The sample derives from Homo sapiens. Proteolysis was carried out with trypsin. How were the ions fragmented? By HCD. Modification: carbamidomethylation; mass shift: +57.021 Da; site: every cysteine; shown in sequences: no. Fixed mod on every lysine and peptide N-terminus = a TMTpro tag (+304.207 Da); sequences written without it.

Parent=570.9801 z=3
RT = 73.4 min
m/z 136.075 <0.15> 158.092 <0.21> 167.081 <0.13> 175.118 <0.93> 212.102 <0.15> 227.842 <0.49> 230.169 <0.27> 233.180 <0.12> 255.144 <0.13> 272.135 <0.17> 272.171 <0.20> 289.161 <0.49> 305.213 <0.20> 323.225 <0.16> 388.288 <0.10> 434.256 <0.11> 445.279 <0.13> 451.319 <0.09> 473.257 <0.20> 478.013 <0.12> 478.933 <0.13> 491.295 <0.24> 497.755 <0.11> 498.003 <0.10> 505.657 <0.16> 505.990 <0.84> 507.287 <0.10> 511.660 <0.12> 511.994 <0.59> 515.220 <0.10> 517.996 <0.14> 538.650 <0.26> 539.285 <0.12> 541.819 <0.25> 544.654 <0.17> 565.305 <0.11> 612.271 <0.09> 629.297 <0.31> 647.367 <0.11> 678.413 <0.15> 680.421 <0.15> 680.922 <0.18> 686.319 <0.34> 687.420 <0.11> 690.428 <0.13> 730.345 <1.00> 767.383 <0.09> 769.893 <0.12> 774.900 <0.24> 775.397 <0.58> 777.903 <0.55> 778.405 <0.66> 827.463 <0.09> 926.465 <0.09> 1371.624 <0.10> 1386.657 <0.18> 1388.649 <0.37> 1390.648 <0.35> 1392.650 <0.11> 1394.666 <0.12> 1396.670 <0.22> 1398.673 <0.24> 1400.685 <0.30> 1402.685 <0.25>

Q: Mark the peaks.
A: 175.118 [y1+ +R] | 289.161 [y2+ +N] | 629.297 [y5+ +PNE] | 730.345 [y6+ +T] | 434.256 [b1+ +E] | 491.295 [b3++ +KD] | 541.819 [b4++ +T] | 647.367 [b6++ +PN] | 158.092 [y1-NH3+] | 272.135 [y2-NH3+] | 515.220 [y4-NH3+] | 612.271 [y5-NH3+] | 565.305 [parent-NH3+++] | 305.213 [whole tag]

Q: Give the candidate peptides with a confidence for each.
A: EKDTPNENR
Confidence: very high